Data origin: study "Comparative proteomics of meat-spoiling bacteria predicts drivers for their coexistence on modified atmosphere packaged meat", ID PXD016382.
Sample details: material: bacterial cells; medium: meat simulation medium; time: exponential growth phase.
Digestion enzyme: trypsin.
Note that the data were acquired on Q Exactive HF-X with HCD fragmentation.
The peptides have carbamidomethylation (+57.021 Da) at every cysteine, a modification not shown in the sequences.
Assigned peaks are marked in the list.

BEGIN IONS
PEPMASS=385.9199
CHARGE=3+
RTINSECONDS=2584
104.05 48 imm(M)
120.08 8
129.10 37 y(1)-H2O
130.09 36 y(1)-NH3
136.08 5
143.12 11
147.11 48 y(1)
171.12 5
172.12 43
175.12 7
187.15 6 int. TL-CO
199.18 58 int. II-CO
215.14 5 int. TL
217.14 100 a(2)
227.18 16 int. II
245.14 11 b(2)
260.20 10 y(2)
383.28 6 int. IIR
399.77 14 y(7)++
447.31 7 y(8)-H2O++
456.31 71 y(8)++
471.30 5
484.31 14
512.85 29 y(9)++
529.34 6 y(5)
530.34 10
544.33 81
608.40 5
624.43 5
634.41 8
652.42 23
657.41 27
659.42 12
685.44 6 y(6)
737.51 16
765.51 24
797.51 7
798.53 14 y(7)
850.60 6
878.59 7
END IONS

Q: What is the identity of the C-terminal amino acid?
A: Lysine, i.e. K.

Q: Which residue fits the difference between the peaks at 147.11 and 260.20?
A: The gap equals 113.09 and corresponds to leucine or isoleucine (L/I), which has a residue mass of 113.08.

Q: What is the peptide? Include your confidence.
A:
#1 MIIIRPATLK (firm, 99%)

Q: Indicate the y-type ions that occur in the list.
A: y1, y2, y5, y6, y7, y8 and y9.

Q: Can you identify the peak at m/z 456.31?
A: m/z: 456.31 | Ion: y(8)++ | Description: the last 8 residues (IIRPATLK), charge 2+